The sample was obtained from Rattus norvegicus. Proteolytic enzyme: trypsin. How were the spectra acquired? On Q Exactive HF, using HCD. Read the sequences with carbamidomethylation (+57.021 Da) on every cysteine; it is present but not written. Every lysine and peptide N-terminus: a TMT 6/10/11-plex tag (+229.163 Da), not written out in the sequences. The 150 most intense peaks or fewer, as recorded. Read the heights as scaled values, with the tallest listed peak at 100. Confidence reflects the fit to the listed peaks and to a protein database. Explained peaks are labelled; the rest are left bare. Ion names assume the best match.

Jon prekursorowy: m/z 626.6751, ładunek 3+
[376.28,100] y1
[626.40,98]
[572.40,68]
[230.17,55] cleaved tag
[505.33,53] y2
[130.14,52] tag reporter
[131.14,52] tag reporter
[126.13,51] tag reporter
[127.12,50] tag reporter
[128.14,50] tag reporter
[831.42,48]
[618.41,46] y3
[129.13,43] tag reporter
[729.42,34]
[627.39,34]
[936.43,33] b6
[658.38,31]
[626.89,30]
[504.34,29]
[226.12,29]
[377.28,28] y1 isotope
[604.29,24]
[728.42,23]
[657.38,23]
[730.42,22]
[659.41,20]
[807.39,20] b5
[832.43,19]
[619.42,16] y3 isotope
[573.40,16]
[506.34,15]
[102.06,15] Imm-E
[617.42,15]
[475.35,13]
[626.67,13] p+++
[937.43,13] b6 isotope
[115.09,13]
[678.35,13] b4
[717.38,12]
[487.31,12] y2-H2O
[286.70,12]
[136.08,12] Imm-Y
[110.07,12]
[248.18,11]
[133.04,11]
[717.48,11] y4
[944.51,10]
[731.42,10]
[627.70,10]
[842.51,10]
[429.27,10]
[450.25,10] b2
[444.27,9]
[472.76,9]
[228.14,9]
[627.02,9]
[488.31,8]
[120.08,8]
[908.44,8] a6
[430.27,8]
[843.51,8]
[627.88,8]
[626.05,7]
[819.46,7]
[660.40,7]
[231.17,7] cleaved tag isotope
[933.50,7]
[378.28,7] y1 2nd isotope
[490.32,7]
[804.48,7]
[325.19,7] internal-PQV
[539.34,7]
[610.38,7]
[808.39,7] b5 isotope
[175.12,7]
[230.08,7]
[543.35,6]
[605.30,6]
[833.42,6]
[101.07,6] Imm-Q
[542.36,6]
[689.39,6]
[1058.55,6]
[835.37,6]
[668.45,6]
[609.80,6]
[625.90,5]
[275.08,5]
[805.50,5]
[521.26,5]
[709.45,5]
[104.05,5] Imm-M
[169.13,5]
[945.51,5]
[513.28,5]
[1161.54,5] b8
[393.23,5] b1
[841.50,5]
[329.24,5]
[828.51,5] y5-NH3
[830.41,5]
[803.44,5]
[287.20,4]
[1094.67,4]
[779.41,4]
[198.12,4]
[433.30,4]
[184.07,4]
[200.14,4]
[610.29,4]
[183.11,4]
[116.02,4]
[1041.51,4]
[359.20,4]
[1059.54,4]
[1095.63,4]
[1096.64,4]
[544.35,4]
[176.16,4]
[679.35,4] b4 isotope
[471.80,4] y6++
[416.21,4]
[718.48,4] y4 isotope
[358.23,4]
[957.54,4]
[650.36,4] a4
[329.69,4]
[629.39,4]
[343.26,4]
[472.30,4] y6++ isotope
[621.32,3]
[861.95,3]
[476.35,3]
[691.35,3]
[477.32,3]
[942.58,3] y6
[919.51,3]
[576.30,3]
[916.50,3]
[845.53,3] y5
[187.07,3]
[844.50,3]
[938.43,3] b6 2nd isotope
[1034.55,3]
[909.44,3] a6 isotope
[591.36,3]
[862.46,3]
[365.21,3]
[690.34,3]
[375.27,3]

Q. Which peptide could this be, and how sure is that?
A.
  YGPMEEPQVIEK 0.99
Apparently also in the isolation window: VDCLNINCSPVK, charge 3, m/z 626.34; its peaks: b2 444.27; y2 475.35; y3 572.40; b3 604.29; y5 819.46; b5 831.42; y6 933.50; b6 944.51; b7 1058.55